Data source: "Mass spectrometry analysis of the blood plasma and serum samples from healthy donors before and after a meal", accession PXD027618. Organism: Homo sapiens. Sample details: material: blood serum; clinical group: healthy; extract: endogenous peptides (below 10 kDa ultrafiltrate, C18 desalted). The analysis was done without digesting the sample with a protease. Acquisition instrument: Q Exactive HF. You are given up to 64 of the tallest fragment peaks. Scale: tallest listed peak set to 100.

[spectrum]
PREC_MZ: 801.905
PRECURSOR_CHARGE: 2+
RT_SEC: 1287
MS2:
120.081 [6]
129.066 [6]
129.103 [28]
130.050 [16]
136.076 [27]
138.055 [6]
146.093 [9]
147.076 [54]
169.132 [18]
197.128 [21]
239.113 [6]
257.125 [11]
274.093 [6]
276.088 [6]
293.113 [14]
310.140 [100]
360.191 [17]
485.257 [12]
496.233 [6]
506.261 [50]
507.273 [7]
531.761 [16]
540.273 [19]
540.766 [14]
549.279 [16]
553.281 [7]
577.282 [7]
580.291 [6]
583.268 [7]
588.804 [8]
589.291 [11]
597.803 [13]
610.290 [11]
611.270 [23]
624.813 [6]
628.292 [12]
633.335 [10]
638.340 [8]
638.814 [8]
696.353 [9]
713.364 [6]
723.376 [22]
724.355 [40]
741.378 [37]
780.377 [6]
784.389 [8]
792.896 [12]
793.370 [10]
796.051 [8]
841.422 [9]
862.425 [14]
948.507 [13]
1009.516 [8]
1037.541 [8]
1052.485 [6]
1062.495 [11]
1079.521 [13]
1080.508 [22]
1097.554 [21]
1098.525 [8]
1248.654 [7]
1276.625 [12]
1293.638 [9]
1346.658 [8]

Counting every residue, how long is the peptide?
14 residues in total.

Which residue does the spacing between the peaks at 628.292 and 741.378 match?
A residue mass of 113.084, that of leucine or isoleucine (L/I), matches the observed gap of 113.086.

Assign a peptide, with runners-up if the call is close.
QQPHHIPTSAPVYQ
Confidence: 99%

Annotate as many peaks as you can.
* 129.066 = y1-H2O
* 130.050 = y1-NH3
* 136.076 = imm. Y
* 147.076 = y1
* 169.132 = internal PV-CO
* 197.128 = internal PV
* 239.113 = b2-H2O
* 257.125 = b2
* 293.113 = y2-NH3
* 310.140 = y2
* 360.191 = internal PVY
* 506.261 = y4
* 540.273 = b10-H2O^2+
* 540.766 = b10-NH3^2+
* 549.279 = b10^2+
* 588.804 = b11-H2O^2+
* 589.291 = b11-NH3^2+
* 597.803 = b11^2+
* 610.290 = b5-H2O
* 611.270 = b5-NH3
* 628.292 = b5
* 638.340 = b12-H2O^2+
* 723.376 = b6-H2O
* 724.355 = b6-NH3
* 741.378 = b6
* 792.896 = parent-H2O^2+
* 862.425 = y8
* 1097.554 = b10

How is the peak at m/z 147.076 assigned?
Ion y1 is the peak at m/z 147.076: the last residue (Q), charge 1+.

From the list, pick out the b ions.
b2, b5, b6, b10 and b11.

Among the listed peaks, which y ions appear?
y1, y2, y4 and y8.